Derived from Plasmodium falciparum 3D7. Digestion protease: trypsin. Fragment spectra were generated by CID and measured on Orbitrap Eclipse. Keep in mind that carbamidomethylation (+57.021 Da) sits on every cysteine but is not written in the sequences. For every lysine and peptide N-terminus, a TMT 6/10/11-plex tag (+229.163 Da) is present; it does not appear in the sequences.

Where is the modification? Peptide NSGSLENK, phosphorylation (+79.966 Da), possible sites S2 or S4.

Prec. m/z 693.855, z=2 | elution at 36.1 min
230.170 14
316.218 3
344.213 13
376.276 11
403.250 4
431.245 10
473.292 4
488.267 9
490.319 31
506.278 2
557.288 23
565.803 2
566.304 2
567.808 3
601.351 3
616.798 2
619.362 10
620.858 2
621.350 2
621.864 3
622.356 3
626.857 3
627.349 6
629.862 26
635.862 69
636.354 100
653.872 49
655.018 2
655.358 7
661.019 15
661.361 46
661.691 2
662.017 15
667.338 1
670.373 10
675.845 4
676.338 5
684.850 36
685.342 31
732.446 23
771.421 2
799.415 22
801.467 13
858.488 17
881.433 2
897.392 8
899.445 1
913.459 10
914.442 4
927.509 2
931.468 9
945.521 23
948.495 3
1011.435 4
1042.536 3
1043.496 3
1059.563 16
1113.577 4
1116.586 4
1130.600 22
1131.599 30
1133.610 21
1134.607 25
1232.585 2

Site assignment: S4 (NSGS[Phospho]LENK). Agreement with b2 at 431.245, b3 at 488.267 and y5 at 899.445 is found for S4 but not for S2.

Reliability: near certain, 99%
Peak labels: 230.170: intact tag, 316.218: a1, 344.213: b1, 376.276: y1, 403.250: a2, 431.245: b2, 473.292: y2-NH3, 488.267: b3, 490.319: y2, 557.288: b4-H3PO4, 601.351: y3-H2O, 619.362: y3, 670.373: b5-H3PO4, 684.850: prec-H2O^2, 685.342: prec-NH3^2, 732.446: y4, 799.415: b6-H3PO4, 801.467: y5-H3PO4, 858.488: y6-H3PO4, 881.433: y5-H2O, 897.392: b6, 899.445: y5, 913.459: b7-H3PO4, 945.521: y7-H3PO4, 1011.435: b7, 1043.496: y7